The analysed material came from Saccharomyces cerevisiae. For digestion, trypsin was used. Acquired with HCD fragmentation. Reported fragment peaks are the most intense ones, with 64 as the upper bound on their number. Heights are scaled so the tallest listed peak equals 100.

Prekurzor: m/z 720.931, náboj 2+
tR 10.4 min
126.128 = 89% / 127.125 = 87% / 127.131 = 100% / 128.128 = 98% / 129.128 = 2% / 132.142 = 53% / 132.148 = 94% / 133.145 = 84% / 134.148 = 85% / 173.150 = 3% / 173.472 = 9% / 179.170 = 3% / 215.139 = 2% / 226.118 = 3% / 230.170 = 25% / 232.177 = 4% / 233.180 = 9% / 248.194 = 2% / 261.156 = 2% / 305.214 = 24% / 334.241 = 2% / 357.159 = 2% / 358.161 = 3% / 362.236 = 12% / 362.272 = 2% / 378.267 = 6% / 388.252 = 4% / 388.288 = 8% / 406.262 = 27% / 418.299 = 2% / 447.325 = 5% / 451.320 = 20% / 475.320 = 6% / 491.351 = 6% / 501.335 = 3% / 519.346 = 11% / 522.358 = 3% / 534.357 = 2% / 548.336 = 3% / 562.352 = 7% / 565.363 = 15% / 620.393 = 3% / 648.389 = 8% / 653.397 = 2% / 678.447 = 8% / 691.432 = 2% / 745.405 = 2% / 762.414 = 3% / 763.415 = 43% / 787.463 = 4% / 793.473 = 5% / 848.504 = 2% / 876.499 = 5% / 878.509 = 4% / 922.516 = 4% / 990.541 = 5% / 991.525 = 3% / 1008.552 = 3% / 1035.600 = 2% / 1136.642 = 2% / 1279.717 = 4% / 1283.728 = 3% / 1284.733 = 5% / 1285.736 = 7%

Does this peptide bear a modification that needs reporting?
Reportable modification: yes; an iTRAQ 8-plex tag on the N-terminus and an iTRAQ 8-plex tag on K7.

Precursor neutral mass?
That works out to 1439.847 Da: (m/z − 1.00728) × 2.

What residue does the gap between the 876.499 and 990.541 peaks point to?
The spacing of 114.042 matches asparagine (N), whose residue mass is 114.043.

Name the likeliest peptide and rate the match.
(+304.21)-TIEDINK(+304.21) (high, 99%)

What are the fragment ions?
cleaved tag 305.214 | a1 378.267 | b1 406.262 | y1 451.320 | a2 491.351 | b2-H2O 501.335 | b2 519.346 | y2-NH3 548.336 | y2 565.363 | a3 620.393 | b3 648.389 | y3 678.447 | b4-H2O 745.405 | b4 763.415 | y4 793.473 | a5 848.504 | b5 876.499 | y5 922.516 | b6 990.541 | y6 1035.600

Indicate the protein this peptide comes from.
Dihydroorotase (URA4, P20051), residues 189 to 195.

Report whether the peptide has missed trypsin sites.
No missed sites.